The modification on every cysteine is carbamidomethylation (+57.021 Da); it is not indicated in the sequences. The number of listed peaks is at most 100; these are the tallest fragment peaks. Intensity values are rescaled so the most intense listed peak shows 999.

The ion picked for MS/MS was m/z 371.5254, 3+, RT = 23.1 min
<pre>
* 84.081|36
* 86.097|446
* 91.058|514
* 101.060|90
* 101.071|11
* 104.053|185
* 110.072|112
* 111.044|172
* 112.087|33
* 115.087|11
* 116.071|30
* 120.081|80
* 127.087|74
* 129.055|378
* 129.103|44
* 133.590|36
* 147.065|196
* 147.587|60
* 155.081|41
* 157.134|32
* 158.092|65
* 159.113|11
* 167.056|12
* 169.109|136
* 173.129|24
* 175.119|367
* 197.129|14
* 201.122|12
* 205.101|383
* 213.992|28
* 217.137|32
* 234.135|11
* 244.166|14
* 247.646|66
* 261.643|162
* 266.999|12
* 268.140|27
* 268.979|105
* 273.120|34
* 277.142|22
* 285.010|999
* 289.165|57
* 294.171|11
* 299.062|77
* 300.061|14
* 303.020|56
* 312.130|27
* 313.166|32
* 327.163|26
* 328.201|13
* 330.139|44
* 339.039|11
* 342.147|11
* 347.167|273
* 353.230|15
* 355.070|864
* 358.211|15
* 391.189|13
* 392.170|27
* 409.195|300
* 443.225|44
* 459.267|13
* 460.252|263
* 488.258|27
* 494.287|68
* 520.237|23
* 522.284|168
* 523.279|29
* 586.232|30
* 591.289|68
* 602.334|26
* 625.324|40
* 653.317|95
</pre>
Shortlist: {"HRDIMLGDR": 0.99}
PTMs: none; Chemical formula: C45H77N17O14S; Precursor error: -1.2 ppm; Explained intensity: 42%; Bond coverage: 7 of 8; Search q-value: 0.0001; Species: Dreissena polymorpha; Neutral mass: 1111.554 Da
Matched peaks: 86.097 [imm. L/I] | 205.101 [b3^2] | 175.119 [y1] | 409.195 [b3] | 347.167 [y3] | 460.252 [y4] | 104.053 [imm. M] | 522.284 [b4] | 261.643 [b4^2] | 110.072 [imm. H] | 653.317 [b5] | 494.287 [a4] | 591.289 [y5] | 158.092 [y1-NH3] | 147.587 [b2^2] | 443.225 [y4-NH3] | 330.139 [y3-NH3] | 625.324 [a5] | 273.120 [y2-NH3] | 112.087 [imm. R-NH3] | 392.170 [b3-NH3] | 488.258 [y8^2] | 327.163 [b5^2] | 277.142 [b2-NH3] | 294.171 [b2]

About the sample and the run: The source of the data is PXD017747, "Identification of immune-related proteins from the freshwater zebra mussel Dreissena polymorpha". This one is from Dreissena polymorpha. The peptides come from proteins digested with trypsin. The experiment used Q Exactive HF as its mass spectrometer.